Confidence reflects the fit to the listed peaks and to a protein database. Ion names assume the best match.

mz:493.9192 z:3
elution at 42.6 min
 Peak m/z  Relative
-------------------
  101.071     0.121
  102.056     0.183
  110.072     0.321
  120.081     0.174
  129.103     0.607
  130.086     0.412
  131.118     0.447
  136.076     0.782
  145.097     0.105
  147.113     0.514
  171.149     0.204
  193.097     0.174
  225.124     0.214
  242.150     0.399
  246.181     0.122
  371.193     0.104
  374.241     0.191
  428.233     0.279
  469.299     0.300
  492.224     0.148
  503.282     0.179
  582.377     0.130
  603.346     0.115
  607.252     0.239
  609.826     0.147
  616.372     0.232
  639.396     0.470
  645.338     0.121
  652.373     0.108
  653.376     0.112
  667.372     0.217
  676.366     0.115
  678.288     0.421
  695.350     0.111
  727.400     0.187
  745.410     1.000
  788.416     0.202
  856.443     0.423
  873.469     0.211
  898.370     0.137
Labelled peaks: 136.076 imm(Y), 129.103 y1-H2O, 147.113 y1, 639.396 b6, 678.288 y6, 130.086 y1-NH3, 607.252 y5, 492.224 y4, 898.370 y8, 582.377 b5, 101.071 a1
Interpretation: QRALLGYADNQCK 99%
Modifications: none
Calculated monoisotopic mass: 1478.7300 Da
Precursor mass error: +3.9 ppm
Matched intensity: 37%
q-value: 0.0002
Measured neutral mass: 1478.736 Da
Order not shown by the fragments: Q1-L5, N10-C12

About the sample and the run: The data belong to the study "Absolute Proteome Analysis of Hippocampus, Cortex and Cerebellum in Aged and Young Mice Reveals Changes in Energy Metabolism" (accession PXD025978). Organism of origin: Mus musculus. Sample conditions: strain: C57BL/10J; extract: SDS lysate, MED FASP LysC and trypsin digest. Digestion of the proteins employed trypsin. Recorded with HCD fragmentation (instrument: Q Exactive HF).